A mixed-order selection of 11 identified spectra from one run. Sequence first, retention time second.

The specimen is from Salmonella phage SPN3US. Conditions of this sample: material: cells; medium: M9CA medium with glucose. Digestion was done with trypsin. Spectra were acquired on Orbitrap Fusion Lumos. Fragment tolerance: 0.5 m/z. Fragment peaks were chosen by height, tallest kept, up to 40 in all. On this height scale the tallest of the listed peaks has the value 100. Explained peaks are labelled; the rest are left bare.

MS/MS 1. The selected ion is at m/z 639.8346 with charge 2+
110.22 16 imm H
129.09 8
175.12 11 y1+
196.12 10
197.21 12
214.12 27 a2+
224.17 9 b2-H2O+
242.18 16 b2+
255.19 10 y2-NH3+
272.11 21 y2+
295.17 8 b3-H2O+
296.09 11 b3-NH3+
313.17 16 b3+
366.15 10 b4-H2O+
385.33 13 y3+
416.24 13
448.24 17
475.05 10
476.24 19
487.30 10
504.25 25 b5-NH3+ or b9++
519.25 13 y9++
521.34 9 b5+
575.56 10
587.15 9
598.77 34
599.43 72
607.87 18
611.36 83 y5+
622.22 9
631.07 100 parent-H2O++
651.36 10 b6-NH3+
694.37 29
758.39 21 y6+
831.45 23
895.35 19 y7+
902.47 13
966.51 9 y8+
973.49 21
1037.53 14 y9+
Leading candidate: QLAAHM(ox)PEIPR
Confidence: high
Next best: none
Retention time: 45.9 min

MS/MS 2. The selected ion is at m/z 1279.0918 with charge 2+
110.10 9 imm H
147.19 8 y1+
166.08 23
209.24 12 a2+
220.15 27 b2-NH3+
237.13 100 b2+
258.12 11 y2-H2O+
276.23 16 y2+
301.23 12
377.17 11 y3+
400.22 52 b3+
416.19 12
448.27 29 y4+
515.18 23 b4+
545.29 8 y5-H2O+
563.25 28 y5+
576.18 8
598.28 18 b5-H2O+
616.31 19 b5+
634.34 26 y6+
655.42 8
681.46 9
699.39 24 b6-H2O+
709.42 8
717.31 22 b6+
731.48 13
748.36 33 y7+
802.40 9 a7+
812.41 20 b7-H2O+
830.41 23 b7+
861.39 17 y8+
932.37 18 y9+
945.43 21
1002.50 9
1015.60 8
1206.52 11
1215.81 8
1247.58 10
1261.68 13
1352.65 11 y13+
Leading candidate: VHYDTTLNGGFATTM(ox)ALNADATEK
Confidence: high
Next best: none
Retention time: 67.4 min

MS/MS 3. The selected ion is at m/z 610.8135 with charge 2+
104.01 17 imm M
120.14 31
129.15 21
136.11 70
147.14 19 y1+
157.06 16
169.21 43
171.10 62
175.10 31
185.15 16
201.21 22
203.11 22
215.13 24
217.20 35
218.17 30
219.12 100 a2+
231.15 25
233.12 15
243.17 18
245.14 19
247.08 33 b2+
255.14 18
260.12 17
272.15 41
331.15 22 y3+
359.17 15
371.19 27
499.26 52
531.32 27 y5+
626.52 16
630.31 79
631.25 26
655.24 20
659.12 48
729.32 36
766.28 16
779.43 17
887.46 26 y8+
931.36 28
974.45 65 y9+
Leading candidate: DMSDLQSLIAK
Confidence: high
Next best: none
Retention time: 71.3 min

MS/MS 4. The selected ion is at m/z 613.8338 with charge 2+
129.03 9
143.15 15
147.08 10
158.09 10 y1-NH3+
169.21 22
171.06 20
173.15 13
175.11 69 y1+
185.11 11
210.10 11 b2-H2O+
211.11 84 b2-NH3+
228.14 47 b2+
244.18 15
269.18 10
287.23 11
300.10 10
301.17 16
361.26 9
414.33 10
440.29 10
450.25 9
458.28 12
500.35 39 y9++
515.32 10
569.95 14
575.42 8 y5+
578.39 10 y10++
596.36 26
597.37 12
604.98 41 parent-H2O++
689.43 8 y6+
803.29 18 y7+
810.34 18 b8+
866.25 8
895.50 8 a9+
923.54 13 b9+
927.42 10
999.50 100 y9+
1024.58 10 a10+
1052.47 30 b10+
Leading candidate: ARPVNNSALER
Confidence: high
Next best: none
Retention time: 34.3 min

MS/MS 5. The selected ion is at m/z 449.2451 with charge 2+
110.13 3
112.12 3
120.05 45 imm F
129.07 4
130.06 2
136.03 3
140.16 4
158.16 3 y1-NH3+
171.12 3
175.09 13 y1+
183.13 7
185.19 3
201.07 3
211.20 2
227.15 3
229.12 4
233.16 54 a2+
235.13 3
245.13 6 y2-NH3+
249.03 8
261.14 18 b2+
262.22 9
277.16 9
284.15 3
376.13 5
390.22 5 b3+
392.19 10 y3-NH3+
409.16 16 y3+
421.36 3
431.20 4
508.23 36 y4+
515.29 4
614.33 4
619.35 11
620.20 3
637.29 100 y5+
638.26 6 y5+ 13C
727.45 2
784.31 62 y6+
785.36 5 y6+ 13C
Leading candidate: IFEVFSR
Confidence: high
Next best: none
Retention time: 57.6 min

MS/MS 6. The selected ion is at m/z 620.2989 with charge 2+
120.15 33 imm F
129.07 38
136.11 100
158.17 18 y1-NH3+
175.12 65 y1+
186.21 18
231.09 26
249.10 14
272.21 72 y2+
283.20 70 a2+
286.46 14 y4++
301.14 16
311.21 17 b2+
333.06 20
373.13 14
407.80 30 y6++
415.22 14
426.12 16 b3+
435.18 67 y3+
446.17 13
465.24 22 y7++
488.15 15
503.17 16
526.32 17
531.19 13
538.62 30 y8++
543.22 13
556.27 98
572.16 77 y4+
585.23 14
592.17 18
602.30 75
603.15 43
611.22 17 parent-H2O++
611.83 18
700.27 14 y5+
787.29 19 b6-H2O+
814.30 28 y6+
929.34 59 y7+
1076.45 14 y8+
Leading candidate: YFDNKHYPR
Confidence: high
Next best: none
Retention time: 34.9 min

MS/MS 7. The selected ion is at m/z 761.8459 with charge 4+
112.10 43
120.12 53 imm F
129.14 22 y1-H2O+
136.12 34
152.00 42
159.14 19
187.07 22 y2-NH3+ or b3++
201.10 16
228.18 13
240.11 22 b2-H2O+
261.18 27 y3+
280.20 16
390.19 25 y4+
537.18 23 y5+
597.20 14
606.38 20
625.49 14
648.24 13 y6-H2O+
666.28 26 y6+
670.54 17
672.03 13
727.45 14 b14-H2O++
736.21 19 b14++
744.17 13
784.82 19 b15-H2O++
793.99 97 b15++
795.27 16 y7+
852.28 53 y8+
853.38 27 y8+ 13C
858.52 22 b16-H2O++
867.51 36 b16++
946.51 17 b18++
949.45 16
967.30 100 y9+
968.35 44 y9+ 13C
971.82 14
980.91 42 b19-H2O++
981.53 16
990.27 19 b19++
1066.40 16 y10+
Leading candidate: EKDGAADAEDRVTIDFTGSVDGEEFEGGK
Confidence: high
Next best: none
Retention time: 126.8 min

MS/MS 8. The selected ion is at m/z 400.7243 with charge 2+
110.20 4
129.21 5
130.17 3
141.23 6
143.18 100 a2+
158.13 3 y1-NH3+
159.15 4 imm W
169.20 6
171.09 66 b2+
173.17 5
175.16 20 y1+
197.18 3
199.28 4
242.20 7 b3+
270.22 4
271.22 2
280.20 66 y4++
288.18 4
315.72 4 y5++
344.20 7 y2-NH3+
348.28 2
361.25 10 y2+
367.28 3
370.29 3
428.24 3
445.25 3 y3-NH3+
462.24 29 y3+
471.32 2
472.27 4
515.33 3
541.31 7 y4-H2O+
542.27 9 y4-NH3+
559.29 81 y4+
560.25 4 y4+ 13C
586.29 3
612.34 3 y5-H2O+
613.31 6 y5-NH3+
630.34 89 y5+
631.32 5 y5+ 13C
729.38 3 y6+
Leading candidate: AVAPTWR
Confidence: high
Next best: none
Retention time: 42.4 min

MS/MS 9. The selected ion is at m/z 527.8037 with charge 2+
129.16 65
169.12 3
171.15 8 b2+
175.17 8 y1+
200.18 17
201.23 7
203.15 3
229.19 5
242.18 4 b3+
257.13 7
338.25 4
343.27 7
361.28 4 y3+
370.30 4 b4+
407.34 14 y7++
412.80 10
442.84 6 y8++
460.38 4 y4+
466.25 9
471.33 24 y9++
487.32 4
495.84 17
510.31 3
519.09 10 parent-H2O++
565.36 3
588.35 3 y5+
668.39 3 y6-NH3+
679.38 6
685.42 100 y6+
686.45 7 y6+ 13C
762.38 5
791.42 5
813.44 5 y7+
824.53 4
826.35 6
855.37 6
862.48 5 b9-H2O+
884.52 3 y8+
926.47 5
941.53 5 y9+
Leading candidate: IGAKPQVGER
Confidence: high
Next best: none
Retention time: 35.1 min

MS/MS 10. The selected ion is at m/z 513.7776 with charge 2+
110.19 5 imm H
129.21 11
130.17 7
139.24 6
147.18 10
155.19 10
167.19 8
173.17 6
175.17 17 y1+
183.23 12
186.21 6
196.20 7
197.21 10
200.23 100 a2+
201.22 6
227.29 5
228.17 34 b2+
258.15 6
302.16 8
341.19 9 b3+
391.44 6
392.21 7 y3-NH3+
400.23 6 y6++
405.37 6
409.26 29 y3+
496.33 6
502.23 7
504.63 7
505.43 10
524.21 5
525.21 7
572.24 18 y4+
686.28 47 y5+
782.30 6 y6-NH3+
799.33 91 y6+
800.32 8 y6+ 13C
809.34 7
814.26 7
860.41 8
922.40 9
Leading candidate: NILNYPHR
Confidence: high
Next best: none
Retention time: 41.0 min

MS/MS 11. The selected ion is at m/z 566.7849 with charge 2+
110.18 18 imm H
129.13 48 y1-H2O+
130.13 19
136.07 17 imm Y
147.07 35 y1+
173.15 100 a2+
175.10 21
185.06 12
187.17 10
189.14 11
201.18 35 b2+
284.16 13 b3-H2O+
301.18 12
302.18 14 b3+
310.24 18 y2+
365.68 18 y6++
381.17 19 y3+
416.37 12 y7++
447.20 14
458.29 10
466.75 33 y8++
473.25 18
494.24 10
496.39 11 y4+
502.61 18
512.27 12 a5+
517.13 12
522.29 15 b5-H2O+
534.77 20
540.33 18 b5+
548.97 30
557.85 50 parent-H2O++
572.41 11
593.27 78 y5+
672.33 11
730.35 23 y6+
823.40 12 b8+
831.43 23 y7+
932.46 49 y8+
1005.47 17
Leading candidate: SLTTHPDAYK
Confidence: high
Next best: none
Retention time: 38.0 min